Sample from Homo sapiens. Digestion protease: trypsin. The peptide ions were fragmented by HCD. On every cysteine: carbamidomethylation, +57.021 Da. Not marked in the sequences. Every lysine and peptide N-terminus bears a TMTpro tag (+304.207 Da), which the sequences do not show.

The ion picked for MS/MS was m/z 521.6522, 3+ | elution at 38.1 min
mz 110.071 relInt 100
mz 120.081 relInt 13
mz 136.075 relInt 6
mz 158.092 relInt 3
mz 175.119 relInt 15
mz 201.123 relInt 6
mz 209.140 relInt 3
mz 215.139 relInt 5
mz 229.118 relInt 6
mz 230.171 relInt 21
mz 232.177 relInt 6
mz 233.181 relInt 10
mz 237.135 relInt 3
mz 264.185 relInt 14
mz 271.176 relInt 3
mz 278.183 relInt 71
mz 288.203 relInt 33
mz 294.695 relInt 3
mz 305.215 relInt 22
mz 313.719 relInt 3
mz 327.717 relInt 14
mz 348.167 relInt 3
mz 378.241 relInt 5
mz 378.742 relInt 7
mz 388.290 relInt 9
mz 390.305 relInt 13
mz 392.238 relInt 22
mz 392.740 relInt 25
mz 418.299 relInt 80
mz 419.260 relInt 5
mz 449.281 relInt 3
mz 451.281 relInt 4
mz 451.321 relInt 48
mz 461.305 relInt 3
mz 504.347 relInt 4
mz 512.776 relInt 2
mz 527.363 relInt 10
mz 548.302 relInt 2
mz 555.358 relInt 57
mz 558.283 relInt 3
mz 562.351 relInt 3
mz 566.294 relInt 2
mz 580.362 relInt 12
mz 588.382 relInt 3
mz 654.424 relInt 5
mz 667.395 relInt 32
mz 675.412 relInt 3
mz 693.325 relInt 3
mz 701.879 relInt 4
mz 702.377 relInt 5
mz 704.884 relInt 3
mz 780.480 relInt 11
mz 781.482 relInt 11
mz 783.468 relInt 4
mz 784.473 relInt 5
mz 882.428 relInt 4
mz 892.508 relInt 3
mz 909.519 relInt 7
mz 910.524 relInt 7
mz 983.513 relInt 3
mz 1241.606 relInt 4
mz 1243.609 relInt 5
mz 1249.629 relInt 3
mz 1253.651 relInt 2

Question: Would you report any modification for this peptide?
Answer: Modifications to report: none.

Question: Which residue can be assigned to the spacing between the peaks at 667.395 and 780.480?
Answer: Observed 113.085, residue mass 113.084, matched to leucine or isoleucine (L/I).

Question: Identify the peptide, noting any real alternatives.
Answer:
  IHVELSEK (99%)

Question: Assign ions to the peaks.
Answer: 451.321: y1+ | 580.362: y2+ | 667.395: y3+ | 780.480: y4+ | 909.519: y5+ | 418.299: b1+ | 555.358: b2+ | 278.183: b2++ | 654.424: b3+ | 327.717: b3++ | 783.468: b4+ | 392.238: b4++ | 562.351: y2-H2O+ | 390.305: a1+ | 527.363: a2+ | 201.123: internal LS | 209.140: internal HV-CO | 229.118: internal VE | 237.135: internal HV | 110.071: H immonium | 305.215: tag ion | 784.473: b4+ isotope | 910.524: y5+ isotope

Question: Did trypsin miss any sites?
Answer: Missed sites: 0.

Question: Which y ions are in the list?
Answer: y1, y2, y3, y4 and y5.

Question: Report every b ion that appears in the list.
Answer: b1, b2, b3 and b4.